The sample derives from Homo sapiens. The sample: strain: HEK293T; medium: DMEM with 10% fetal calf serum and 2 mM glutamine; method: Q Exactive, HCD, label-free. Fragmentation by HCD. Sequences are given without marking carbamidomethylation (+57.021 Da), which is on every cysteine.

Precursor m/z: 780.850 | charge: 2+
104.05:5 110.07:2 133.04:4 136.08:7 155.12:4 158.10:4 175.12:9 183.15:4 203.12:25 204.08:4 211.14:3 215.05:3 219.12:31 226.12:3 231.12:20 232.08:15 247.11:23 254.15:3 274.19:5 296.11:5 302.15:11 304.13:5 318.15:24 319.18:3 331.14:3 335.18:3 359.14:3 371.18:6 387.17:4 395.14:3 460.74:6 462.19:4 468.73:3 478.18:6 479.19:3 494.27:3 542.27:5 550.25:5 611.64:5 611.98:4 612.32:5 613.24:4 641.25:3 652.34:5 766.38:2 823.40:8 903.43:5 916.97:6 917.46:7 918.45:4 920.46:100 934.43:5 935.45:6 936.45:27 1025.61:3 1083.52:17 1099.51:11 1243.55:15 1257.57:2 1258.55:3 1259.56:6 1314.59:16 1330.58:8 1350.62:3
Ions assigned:
| m/z | ion |
|---|---|
| 175.12 | y1 |
| 274.19 | y2 |
| 494.27 | y4 |
| 652.34 | y6 |
| 766.38 | y7 |
| 823.40 | y8 |
| 920.46 | y9 |
| 460.74 | y9 2+ |
| 1083.52 | y10 |
| 542.27 | y10 2+ |
| 1243.55 | y11 |
| 1314.59 | y12 |
| 247.11 | b2 |
| 318.15 | b3 |
| 478.18 | b4 |
| 641.25 | b5 |
| 903.43 | y9-NH3 |
| 254.15 | b3-CH4SO |
| 219.12 | a2 |
| 613.24 | a5 |
| 204.08 | int. AC-CO |
| 232.08 | int. AC |
| 331.14 | int. VAC |
| 395.14 | int. ACY |
| 104.05 | imm(M) |
| 133.04 | imm(C(cam)) |
| 136.08 | imm(Y) |
Sequences that fit:
1. M(ox)VACYPGNGTGYVR (0.99)
Modifications: oxidation on M1
Formula: C66H101N19O21S2
Monoisotopic mass: 1559.6861 Da
Cleavages seen: 10 of 13
Order taken from the database: M1-V2, G9-T10, G11-Y12